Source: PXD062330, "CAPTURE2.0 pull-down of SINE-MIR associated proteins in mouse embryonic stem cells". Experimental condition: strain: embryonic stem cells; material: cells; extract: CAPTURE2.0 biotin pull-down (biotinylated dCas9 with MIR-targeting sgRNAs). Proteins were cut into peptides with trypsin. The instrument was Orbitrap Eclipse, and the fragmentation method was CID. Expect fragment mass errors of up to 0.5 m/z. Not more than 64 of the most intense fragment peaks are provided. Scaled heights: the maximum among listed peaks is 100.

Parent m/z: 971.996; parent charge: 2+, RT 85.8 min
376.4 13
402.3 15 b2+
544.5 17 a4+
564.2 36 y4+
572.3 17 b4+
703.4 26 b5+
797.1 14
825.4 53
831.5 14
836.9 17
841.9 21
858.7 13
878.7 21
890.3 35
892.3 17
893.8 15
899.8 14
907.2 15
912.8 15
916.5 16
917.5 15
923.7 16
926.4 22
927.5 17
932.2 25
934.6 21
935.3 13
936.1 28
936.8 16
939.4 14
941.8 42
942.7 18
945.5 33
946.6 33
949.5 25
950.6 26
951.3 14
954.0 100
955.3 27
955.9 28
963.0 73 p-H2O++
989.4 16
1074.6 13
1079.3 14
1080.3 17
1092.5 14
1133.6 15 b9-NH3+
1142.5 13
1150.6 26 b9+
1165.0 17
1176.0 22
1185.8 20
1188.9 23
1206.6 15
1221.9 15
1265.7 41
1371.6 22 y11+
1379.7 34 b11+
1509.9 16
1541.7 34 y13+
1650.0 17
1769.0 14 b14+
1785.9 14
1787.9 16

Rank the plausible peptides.
1) [TMT6plex]-ATGIMNSFVNDIFER [almost certain]